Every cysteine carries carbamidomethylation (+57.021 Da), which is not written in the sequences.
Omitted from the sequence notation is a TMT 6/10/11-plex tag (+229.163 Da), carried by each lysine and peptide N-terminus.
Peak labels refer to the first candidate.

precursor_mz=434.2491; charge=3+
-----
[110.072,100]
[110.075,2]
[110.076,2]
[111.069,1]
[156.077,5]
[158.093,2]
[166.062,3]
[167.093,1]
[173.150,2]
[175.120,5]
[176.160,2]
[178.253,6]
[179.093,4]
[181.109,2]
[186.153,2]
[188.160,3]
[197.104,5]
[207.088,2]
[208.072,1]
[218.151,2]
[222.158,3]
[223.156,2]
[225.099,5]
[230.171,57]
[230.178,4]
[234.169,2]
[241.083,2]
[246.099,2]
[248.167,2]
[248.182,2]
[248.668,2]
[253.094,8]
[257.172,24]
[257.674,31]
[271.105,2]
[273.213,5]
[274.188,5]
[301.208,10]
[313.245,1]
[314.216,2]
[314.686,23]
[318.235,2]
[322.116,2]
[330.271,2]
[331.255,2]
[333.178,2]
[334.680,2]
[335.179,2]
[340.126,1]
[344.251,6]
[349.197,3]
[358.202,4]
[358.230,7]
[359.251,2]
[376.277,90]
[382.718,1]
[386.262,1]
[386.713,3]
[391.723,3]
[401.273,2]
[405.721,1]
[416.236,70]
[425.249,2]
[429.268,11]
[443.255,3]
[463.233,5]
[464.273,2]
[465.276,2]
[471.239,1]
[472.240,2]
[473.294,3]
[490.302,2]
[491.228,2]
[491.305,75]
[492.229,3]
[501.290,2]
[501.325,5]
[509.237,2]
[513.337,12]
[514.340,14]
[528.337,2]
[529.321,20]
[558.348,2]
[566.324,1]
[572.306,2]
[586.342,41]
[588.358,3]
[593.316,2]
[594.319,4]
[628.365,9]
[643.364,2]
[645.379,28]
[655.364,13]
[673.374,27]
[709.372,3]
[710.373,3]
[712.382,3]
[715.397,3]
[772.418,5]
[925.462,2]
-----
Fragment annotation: Imm-H = 110.072; internal SH-CO = 197.104; internal SH-H2O = 207.088; internal SH = 225.099; whole tag = 230.171; internal HD = 253.094; a1 = 273.213; b1 = 301.208; y3++ = 314.686; internal SHD-H2O = 322.116; internal SHD = 340.126; y4-H2O++ = 349.197; y4++ = 358.202; y1-NH3 = 359.251; y1 = 376.277; y5++ = 386.713; b6++ = 405.721; b2 = 416.236; y6++ = 443.255; b7++ = 463.233; y2-H2O = 473.294; y2 = 491.305; a3 = 501.325; b3 = 529.321; a4 = 558.348; b4 = 586.342; y3 = 628.365; a5 = 645.379; b5-H2O = 655.364; b5 = 673.374; y4 = 715.397; y5 = 772.418; b7 = 925.462
Proposed sequence: ADLGSHDK
How sure: confident
Mods: only the fixed ones | Theoretical neutral mass: 1299.7189 Da | Precursor error: +5.1 ppm | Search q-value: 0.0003 | Measured neutral mass: 1299.725 Da

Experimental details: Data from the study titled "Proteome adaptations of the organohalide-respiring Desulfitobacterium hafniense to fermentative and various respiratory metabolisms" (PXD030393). The sample was sourced from Desulfitobacterium hafniense DCB-2. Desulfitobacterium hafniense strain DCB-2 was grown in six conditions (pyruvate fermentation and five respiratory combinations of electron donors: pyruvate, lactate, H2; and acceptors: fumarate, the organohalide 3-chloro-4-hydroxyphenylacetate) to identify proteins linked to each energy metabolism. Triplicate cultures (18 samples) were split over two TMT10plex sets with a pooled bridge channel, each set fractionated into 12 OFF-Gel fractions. The sample: strain: DCB-2; material: cells; extract: OFF-Gel peptide fraction; fraction: 04. Proteolytic enzyme: trypsin. Note that the data were acquired on Orbitrap Fusion Lumos with HCD fragmentation.